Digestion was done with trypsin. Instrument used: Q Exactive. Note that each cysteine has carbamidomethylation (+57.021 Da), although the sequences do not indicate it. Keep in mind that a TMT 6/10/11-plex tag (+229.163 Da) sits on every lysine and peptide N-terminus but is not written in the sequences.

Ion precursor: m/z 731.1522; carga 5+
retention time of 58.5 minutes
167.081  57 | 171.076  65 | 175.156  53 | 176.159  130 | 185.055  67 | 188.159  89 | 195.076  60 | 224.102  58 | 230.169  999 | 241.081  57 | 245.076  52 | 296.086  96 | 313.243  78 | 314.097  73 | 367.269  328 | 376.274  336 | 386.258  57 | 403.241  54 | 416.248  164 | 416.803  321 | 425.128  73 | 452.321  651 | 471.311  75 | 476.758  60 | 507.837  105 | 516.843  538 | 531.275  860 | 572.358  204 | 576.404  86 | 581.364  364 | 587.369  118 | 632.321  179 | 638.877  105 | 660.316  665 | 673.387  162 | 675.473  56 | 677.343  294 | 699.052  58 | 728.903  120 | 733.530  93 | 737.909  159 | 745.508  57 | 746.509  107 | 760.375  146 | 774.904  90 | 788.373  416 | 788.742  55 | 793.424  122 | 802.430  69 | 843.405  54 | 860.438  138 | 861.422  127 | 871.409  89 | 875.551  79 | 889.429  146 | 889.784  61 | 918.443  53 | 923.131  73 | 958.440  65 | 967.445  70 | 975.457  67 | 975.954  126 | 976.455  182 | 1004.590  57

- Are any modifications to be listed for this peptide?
  Reportable modification: yes; phosphorylation on S16.

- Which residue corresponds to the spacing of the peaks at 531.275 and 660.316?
  It works out to 129.041, which fits glutamate (E) (residue mass 129.043).

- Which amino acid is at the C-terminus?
  K = lysine.

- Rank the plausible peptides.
  WDEQTSNTKGDDDEES(ph)DEEAVKK (prob. 99%)

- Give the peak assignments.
  230.169 → intact tag
245.076 → int DE
367.269 → y2^2
376.274 → y1
416.248 → b1
416.803 → y3^2
452.321 → y4^2
507.837 → y5-18^2
516.843 → y5^2
531.275 → b2
572.358 → y6-18^2
581.364 → y6^2
632.321 → a3
638.877 → y7^2
660.316 → b3
673.387 → y8-98^2
733.530 → y2
737.909 → y9-98^2
760.375 → a4
774.904 → b9^2
788.373 → b4
802.430 → y10-98^2
861.422 → a5
871.409 → b5-18
889.429 → b5
918.443 → b12^2
958.440 → b6-18
967.445 → b13-17^2
975.954 → b13^2
976.455 → b6

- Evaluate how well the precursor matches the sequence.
  Compared with the calculated m/z (731.1530), the error amounts to -1.0 ppm.

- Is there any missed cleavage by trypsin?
  Cleavage was missed after K9 and K22, for a total of 2.